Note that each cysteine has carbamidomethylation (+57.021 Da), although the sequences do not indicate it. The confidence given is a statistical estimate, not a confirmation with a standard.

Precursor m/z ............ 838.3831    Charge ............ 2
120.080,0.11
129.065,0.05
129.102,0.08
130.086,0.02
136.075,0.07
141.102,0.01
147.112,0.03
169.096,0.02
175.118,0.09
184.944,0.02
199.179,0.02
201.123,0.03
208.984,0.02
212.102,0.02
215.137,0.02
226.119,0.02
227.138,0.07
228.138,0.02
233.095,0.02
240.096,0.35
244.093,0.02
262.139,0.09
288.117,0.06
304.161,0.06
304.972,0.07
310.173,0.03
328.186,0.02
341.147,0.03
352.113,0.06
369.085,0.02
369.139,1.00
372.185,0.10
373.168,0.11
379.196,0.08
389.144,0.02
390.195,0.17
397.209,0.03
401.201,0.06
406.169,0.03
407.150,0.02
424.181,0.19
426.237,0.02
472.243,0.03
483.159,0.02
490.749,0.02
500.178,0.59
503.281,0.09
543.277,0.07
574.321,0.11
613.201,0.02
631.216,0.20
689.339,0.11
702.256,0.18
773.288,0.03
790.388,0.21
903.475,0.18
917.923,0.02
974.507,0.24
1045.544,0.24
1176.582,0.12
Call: (pyro)-QQEMMAALTDAIQDK, probability 0.99
Modifications: cyclisation to pyroglutamate on the N-terminus; Calculated mass: 1674.7593 Da; Backbone bonds with an ion: 13 of 14; Neutral mass: 1674.752 Da; Residues whose order the peaks leave open: Q1-Q2
Identified fragments: {"129.102": "y1-H2O", "130.086": "y1-NH3", "147.112": "y1", "212.102": "a2", "215.137": "LT internal", "240.096": "b2", "244.093": "QD internal", "262.139": "y2", "288.117": "TDA internal", "341.147": "a3", "352.113": "b3-NH3", "369.139": "b3", "372.185": "y3-H2O", "373.168": "y3-NH3", "389.144": "QEM internal", "390.195": "y3", "401.201": "ALTD internal", "483.159": "b4-NH3", "500.178": "b4", "503.281": "y4", "574.321": "y5", "613.201": "b5-H2O", "631.216": "b5", "689.339": "y6", "702.256": "b6", "773.288": "b7", "790.388": "y7", "903.475": "y8", "974.507": "y9", "1045.544": "y10", "1176.582": "y11"}

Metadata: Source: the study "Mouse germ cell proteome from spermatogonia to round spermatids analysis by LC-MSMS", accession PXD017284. The sample was taken from Mus musculus. Sample details: material: male germ cells; fraction: fraction 1. Proteolysis: trypsin. The fragmentation method was HCD, and the measurements were made on Q Exactive HF.